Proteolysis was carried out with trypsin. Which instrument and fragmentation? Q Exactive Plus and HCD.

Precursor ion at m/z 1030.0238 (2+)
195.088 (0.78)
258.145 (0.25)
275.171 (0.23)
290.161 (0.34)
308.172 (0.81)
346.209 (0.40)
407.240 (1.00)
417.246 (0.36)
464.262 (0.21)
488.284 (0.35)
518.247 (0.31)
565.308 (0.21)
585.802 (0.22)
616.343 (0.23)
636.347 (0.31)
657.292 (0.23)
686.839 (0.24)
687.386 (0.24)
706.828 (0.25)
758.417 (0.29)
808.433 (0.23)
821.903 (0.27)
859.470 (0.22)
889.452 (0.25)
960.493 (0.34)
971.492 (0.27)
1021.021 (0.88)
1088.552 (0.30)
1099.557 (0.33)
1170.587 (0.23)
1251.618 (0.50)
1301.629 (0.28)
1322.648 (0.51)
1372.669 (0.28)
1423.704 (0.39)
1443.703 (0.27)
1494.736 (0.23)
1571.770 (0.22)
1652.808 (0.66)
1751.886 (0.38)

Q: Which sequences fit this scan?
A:
1. HGLVGTATAYQAMAAQAAAQK (0.98)

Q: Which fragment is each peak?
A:
- b4, 407.240
- parent-H2O++, 1021.021
- b3, 308.172
- b2, 195.088
- y17, 1652.808
- y13, 1322.648
- y12, 1251.618
- y3, 346.209
- y14, 1423.704
- y18, 1751.886
- y4, 417.246
- y5, 488.284
- y10, 960.493
- b3-H2O, 290.161
- b11, 1099.557
- b7, 636.347
- y11, 1088.552
- y8, 758.417
- b13, 1301.629
- b14, 1372.669
- b15, 1443.703
- b17++, 821.903
- b10, 971.492
- y2-NH3, 258.145
- y9, 889.452
- b14++, 686.839
- y7, 687.386
- y15, 1494.736
- b9, 808.433
- y2, 275.171
- y6, 616.343
- b12, 1170.587
- b12++, 585.802
- b16, 1571.770
- b5, 464.262
- b6, 565.308

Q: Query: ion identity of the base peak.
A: m/z 407.240 is identified as b4, representing the first 4 residues (HGLV), charge 1+.